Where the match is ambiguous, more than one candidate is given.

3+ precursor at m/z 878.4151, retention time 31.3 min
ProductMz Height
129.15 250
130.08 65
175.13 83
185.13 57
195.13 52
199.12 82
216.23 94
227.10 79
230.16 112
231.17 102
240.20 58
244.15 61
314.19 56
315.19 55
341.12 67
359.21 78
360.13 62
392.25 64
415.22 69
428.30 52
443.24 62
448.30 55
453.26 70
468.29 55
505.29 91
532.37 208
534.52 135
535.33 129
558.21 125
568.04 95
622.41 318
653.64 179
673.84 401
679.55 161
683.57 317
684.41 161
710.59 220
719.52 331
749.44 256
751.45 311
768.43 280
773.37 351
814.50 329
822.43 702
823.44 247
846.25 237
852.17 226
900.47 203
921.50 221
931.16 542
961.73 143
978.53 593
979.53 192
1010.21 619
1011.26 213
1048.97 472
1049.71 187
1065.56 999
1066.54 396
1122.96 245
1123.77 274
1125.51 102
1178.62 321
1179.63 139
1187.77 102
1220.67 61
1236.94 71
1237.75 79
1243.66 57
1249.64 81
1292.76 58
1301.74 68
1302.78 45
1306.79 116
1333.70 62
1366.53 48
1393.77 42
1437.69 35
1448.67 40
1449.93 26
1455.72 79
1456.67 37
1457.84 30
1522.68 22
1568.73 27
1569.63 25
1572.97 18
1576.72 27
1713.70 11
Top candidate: NKADENTPPGSEGSAISGVAESSTATR
P(correct): 0.99
Modifications: none; Molecular formula: C105H173N33O46; Calculated monoisotopic mass: 2632.2212 Da; Precursor mass error: +0.8 ppm; Explained intensity: 43%; Backbone bonds with an ion: 16 of 26; Protein's organism: Homo sapiens
Labelled peaks: 175.13 y1, 314.19 b3, 448.30 y4, 535.33 y5, 558.21 b5, 622.41 y6, 719.52 b15-H2O^2+, 751.45 y7, 773.37 b7, 822.43 y8, 823.44 y8 M+1, 921.50 y9, 931.16 y20^2+, 978.53 y10, 979.53 y10 M+1, 1065.56 y11, 1066.54 y11 M+1, 1178.62 y12, 1249.64 y13, 1366.53 b14-H2O, 1393.77 y15, 1437.69 b15-H2O, 1455.72 b15, 1456.67 b15 M+1, 1522.68 y16, 1568.73 b16, 1569.63 b16 M+1

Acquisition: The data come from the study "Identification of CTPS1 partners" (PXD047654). Source species: Homo sapiens. GFP-Trap agarose pull-down from NP-40 lysates, on-bead trypsin/LysC digestion, C18 StageTip desalting; nanoLC C18 (50 cm) 100 min gradient, Orbitrap Fusion, HCD with ion trap MS2, Sequest HT search. Conditions of this sample: strain: HEK293T; material: cells; extract: GFP-Trap immunoprecipitate, on-bead tryptic digest. Digestion: trypsin. The spectra come from Orbitrap Fusion, and fragmentation was by HCD. Fragment tolerance: 0.5 m/z.